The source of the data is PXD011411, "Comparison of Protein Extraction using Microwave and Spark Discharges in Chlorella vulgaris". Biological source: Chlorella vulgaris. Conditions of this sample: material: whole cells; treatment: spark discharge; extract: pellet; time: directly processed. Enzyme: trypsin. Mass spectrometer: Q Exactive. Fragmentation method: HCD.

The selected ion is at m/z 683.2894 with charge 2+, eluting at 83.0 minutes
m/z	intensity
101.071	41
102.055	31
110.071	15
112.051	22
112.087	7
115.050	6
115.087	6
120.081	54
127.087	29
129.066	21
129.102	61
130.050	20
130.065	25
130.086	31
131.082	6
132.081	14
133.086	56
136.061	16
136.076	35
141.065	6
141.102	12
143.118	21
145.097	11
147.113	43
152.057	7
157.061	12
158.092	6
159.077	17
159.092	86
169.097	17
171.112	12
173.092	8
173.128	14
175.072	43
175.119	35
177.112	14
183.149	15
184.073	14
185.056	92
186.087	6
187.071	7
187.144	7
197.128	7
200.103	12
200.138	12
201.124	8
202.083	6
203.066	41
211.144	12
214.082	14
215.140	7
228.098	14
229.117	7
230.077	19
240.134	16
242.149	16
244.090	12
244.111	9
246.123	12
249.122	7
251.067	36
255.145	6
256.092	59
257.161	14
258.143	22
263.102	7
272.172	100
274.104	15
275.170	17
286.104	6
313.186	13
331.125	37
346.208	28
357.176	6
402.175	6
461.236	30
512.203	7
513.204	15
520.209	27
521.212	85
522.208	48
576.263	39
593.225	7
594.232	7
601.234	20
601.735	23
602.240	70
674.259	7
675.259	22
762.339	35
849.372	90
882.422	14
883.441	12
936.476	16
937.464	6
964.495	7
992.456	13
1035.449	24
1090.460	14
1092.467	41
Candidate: DSAGWSWDDAQK [0.99]
Modifications: none | Calculated mass: 1364.5633 Da | Error: +0.7 ppm | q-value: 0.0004 | Residues whose order the peaks leave open: D1-S2
Labelled peaks: imm(Q) = 101.071 | y1-H2O = 129.102 | y1-NH3 = 130.086 | y1 = 147.113 | imm(W) = 159.092 | a2 = 175.072 | b2-H2O = 185.056 | b2 = 203.066 | b3-H2O = 256.092 | y2-H2O = 257.161 | y2-NH3 = 258.143 | b3 = 274.104 | y2 = 275.170 | b4 = 331.125 | y3 = 346.208 | internal-SAGW = 402.175 | y4 = 461.236 | y5 = 576.263 | y6 = 762.339 | y7 = 849.372 | y8 = 1035.449 | y9 = 1092.467